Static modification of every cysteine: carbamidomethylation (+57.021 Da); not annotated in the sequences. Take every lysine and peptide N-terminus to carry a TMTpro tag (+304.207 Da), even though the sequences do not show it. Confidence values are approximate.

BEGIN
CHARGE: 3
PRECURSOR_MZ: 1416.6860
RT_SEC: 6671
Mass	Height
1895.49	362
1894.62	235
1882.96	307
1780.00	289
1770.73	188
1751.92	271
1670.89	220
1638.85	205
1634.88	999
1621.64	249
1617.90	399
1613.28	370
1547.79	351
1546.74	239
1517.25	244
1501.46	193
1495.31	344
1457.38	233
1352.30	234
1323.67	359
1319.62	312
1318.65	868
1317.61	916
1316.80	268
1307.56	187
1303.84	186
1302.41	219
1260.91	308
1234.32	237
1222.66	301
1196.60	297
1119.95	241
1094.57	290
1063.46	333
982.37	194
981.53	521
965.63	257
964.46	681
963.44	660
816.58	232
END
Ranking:
- EDSTMILQTGQEIMELDTSGFATQGPTVFAGNIGDNR (confidence 0.90)
Formula: C174[13C]7H288N46[15N]2O65S2
Order not shown by the fragments: E1-I6, G10-L16, D17-F21, T23-Q24, G25-V28, A30-I33, G34-R37
Assigned peaks: y8+ 816.58; y9+ 963.44; y13+ 1317.61; y15+ 1546.74; y16+ 1617.90; y21++ 1063.46; b6+ 981.53; b7+ 1094.57; b8+ 1222.66; b9+ 1323.67; b33++ 1894.62; b24-H2O++ 1457.38; y22++ or b17++ 1119.95; b6+ isotope 982.37; y13+ isotope 1318.65

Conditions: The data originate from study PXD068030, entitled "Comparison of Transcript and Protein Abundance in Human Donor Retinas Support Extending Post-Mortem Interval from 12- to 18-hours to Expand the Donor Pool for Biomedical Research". The biological source of the sample is Homo sapiens. Experimental condition: material: retina (macular punch inferior to fovea); mixed in multiplex: post-mortem interval 12 h and 18 h, 7 donors; fraction: high pH fraction 26% acetonitrile. The protease used was trypsin. Precursors were fragmented using CID; instrument: Orbitrap Eclipse. Low-resolution MS/MS; allow 0.5 m/z on fragment masses.